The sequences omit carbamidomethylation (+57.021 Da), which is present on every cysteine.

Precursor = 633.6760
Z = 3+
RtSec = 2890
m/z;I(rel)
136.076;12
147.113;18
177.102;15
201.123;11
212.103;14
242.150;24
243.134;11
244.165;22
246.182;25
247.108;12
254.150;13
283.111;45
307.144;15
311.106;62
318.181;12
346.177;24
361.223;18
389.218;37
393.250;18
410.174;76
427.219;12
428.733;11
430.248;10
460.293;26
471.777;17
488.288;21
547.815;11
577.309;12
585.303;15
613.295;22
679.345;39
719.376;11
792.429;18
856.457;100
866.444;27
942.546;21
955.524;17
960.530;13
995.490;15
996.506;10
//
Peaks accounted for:
147.113 → y1 +K
307.144 → y2 +C
679.345 → y6
792.429 → y7 +I
960.530 → b11
Proposed sequence: PGHILIGGGTGFIGTTLCK (90%)
Formula: C85H139N23O24S; Cleavages seen: 5 of 18; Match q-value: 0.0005; Measured neutral mass: 1898.006 Da; Order not shown by the fragments: P1-G11, G14-L17

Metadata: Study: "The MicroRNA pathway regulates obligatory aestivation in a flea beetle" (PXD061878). The material is from Psylliodes chrysocephalus. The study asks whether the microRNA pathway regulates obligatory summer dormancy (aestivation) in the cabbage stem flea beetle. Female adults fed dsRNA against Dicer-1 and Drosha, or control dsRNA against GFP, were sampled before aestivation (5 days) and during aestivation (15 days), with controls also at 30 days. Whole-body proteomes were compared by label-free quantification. The peptides come from proteins digested with trypsin. Acquisition: HCD on Q Exactive.